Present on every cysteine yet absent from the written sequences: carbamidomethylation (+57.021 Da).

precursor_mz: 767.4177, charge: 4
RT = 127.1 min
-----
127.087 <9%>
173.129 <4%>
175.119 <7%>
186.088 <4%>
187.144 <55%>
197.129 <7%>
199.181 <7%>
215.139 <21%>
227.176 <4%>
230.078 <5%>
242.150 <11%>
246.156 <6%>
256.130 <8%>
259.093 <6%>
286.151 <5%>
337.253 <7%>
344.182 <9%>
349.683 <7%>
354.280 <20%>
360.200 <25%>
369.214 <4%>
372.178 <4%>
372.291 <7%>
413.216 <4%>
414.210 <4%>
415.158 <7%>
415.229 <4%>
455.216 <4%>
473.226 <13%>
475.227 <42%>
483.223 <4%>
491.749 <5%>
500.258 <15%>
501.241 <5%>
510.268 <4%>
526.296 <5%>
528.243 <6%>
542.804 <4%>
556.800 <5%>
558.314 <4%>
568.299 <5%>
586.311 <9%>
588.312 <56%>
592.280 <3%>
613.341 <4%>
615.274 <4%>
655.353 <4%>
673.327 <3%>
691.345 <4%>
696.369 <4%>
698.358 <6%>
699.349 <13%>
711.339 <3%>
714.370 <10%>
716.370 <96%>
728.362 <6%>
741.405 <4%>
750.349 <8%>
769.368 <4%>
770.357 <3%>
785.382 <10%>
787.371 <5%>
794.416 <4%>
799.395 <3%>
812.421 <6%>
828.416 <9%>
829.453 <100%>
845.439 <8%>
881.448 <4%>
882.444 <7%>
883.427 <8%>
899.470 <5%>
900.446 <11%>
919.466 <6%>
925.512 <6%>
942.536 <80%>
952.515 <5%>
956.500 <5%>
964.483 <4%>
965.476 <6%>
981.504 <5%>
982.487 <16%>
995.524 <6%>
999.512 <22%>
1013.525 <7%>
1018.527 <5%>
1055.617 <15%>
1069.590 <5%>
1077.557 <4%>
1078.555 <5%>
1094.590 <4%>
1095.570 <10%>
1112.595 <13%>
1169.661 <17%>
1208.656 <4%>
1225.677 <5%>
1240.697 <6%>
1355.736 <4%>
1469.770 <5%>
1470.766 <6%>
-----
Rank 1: TIEELQNK[Carbamyl]ILTATVDNANILLQIDNAR, probability 0.90
Mods: carbamylation on K8 | Mass error: +2.0 ppm | Share of listed intensity explained: 76% | Bond coverage: 21 of 26 | Protein match: Keratin, type I cytoskeletal 17 (KRT17, Q04695) | Position in protein: 137-163 | Measured neutral mass: 3065.642 Da | Stretches of unproven order: T1-I2, T11-V14, D15-N16
Peak labels:
175.119 y1
186.088 int(NA)
187.144 a2
197.129 b2-H2O
199.181 int(IL-CO)
215.139 b2
227.176 int(IL)
230.078 int(DN)
242.150 int(LQ)
246.156 y2
259.093 int(EE)
286.151 int(NK[Carbamyl])
344.182 b3
349.683 y6-H2O²⁺
360.200 y3
372.178 int(IEE)
413.216 int(NANI)
414.210 int(QNK[Carbamyl])
415.158 int(DNAN)
415.229 y7²⁺
455.216 b4-H2O
473.226 b4
475.227 y4
491.749 b8-NH3²⁺
500.258 b8²⁺
556.800 b9²⁺
558.314 a5
568.299 b5-H2O
586.311 b5
588.312 y5
613.341 b10²⁺
655.353 b11-NH3²⁺
698.358 y6-H2O
699.349 y6-NH3
714.370 b6
716.370 y6
741.405 b13-NH3²⁺
812.421 y7-NH3
828.416 b7
829.453 y7
925.512 y8-NH3
942.536 y8
981.504 b8-H2O
982.487 b8-NH3
999.512 b8
1055.617 y9
1094.590 b9-H2O
1095.570 b9-NH3
1112.595 b9
1169.661 y10
1208.656 b10-NH3
1225.677 b10
1240.697 y11
1469.770 y13
1470.766 y13+i

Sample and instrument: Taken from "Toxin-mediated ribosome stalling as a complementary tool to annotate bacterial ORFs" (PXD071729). Taxonomy: Mycobacterium tuberculosis H37Rv. Cleaved with trypsin. Note that the instrument was Orbitrap Eclipse.